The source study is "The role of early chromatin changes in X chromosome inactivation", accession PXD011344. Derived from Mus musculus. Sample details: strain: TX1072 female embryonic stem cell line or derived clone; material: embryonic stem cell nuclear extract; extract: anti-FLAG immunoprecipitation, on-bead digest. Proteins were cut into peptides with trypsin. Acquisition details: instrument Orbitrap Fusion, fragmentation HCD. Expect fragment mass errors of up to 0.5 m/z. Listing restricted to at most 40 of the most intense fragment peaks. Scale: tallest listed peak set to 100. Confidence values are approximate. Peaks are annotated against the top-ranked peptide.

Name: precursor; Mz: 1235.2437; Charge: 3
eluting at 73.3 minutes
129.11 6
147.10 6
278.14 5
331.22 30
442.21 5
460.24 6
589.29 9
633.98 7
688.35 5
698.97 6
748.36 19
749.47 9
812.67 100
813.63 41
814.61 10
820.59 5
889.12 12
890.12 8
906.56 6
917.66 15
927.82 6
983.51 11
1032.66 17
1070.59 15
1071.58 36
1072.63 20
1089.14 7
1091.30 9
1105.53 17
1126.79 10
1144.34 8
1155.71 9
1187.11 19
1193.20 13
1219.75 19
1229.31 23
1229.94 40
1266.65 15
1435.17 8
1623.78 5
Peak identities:
147.10: y1 +K
331.22: y3 +PS
460.24: y4 +E
589.29: y5 +E
688.35: y6 +V
906.56: y8 +AF
1032.66: y18++
1089.14: y19++ +L
748.36: b6
1266.65: b11
820.59: b14++ +PYL
917.66: b16++ +HG
1091.30: b19++ +MSE
1155.71: b20++ +E
1219.75: b21++ +Q
129.11: y1-H2O
442.21: y4-H2O
889.12: b15++ or y23+++
1229.31: p-H2O+++
749.47: b6 isotope
Best candidate: NGSFWRPPPLNPYLHGMSEEQETEAFVEEPSK isolated at M+1 [85%]
PTMs: none
Calculated monoisotopic mass: 3701.7097 Da
Matched intensity: 38%
Source protein: U2 snRNP-associated SURP motif-containing protein (U2surp, Q6NV83)
Organism: Mus musculus
Precursor neutral mass: 3702.709 Da (M+1 peak)
Residues the ladder does not order: N1-R6, P7-N11, P12-Y13, H15-G16, M17-E19, E22-E24, A25-F26, P30-S31